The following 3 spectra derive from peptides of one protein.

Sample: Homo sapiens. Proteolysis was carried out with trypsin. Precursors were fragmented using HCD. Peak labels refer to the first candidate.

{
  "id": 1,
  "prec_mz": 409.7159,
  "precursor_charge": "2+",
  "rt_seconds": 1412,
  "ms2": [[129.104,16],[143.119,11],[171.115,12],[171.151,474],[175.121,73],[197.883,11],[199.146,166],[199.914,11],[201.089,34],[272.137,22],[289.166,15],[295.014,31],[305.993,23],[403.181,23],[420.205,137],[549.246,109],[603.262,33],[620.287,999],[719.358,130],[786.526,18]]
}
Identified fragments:
143.119,internal VA-CO
171.115,internal VA
171.151,a2
175.121,y1
199.146,b2
201.089,internal AE
272.137,y2-NH3
289.166,y2
403.181,y3-NH3
420.205,y3
549.246,y4
603.262,y5-NH3
620.287,y5
719.358,y6
Rank 1: VVAEMNR
Posterior probability: 99%

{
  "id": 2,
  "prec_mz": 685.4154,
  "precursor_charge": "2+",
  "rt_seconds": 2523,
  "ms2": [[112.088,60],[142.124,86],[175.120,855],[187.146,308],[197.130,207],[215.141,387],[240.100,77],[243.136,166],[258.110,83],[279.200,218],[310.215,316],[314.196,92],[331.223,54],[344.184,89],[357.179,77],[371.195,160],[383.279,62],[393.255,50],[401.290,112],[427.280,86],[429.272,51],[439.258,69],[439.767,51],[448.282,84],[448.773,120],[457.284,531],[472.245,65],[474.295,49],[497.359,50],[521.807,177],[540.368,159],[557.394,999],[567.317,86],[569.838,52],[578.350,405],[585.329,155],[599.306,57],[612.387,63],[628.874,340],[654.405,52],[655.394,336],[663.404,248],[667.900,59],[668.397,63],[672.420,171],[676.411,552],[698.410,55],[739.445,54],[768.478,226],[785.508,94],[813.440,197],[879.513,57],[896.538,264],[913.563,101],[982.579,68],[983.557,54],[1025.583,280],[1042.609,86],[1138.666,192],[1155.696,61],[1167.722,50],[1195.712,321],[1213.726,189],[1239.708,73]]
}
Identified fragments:
112.088,R-NH3 immonium
175.120,y1
187.146,a2
197.130,b2-H2O
215.141,b2
240.100,internal EQ-H2O
243.136,internal LE
258.110,internal EQ
310.215,b3-H2O
314.196,y2-NH3
331.223,y2
344.184,internal TLE
357.179,internal QID
371.195,internal LEQ
383.279,internal LIR
393.255,y6^2
427.280,y3-NH3
439.258,b4-H2O
448.282,y7-H2O^2
448.773,y7-NH3^2
457.284,y7^2
472.245,internal TLEQ
521.807,y8^2
540.368,y4-NH3
557.394,y4
567.317,b5-H2O
569.838,y9-NH3^2
578.350,y9^2
585.329,b5
628.874,y10^2
654.405,y5-H2O
655.394,y5-NH3
672.420,y5
676.411,parent-H2O^2
698.410,b6
768.478,y6-NH3
785.508,y6
813.440,b7
896.538,y7-NH3
913.563,y7
1025.583,y8-NH3
1042.609,y8
1138.666,y9-NH3
1155.696,y9
1167.722,a10
1195.712,b10
1239.708,y10-NH3
Rank 1: LTLEQIDLIRR
Posterior probability: 99%

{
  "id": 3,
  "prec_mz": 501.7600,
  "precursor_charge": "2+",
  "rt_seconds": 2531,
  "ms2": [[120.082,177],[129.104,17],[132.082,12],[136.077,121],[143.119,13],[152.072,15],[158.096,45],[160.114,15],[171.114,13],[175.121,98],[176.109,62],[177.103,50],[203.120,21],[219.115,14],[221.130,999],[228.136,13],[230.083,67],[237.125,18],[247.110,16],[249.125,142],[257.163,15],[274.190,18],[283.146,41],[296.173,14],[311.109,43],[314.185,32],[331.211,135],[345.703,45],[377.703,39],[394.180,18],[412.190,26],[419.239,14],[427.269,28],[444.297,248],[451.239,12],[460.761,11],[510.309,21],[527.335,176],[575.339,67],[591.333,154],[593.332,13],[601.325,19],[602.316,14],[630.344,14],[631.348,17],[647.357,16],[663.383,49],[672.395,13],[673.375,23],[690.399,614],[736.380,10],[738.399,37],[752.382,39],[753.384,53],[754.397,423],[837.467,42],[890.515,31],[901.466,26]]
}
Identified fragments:
120.082,F immonium
136.077,Y immonium
143.119,internal LG-CO
158.096,y1-NH3
171.114,internal LG
175.121,y1
221.130,a2
249.125,b2
257.163,y2-NH3
274.190,y2
296.173,y5^2
311.109,internal YM(ox)
314.185,y3-NH3
331.211,y3
345.703,y6-CH4SO^2
377.703,y6^2
394.180,b3-H2O
412.190,b3
419.239,y7-CH4SO^2
427.269,y4-NH3
444.297,y4
451.239,y7^2
527.335,y5-CH4SO
591.333,y5
690.399,y6-CH4SO
754.397,y6
837.467,y7-CH4SO
901.466,y7
Rank 1: TFYM(ox)LGVR
Posterior probability: 99%

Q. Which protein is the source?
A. Dipeptidase 2 (DPEP2, Q9H4A9).

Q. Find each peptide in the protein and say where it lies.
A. LTLEQIDLIRR (148-158), TFYMLGVR (202-209), VVAEMNR (246-252).

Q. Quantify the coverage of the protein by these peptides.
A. The peptides cover 26 of the 486 residues, i.e. 5%.